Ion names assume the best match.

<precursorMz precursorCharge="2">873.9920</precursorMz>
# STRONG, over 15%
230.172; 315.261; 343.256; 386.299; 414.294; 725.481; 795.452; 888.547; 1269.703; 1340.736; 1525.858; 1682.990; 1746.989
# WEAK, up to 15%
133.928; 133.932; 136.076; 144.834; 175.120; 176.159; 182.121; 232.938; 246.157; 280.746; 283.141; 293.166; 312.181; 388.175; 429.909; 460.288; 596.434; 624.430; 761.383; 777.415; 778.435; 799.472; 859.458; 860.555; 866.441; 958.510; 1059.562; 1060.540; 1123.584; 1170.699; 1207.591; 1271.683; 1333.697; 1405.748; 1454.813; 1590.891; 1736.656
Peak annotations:
ion	m/z
y(1)	175.12
y(2)	246.16
y(8)	859.46
y(12)	1333.70
b(1)	343.26
b(2)	414.29
b(4)	624.43
b(5)	725.48
b(6)	888.55
y(8)-CH4SO	795.45
y(9)-CH4SO	958.51
y(10)-CH4SO	1059.56
y(12)-CH4SO	1269.70
y(13)-CH4SO	1340.74
a(1)	315.26
a(2)	386.30
a(4)	596.43
a(6)	860.56
precursor	1746.99
internal-PQG	283.14
immonium Y	136.08
tag ion	230.17
Assignment: [+229.1629]-LAPITYPQGLAM[+15.9949]AR
Estimated confidence: near certain, 99%
Mods: a TMT 6/10/11-plex tag on the N-terminus and oxidation on M12
Chemical formula: C76[13C]4H132N19[15N]O21S
Precursor mass error: -0.4 ppm
Matched intensity: 66%
Species: Mus musculus
Precursor neutral mass: 1745.969 Da
Stretches of unproven order: P3-I4, P7-M12

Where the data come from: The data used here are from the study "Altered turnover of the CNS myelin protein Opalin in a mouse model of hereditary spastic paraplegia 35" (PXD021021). Organism: Mus musculus. Sample conditions: material: brain myelin; mixed conditions: wild type and FA2H knockout at 6, 13 and 17 months. The sample was digested using trypsin. Mass spectrometer: LTQ Orbitrap Velos. Note that fragments of known charge are reported as if singly charged.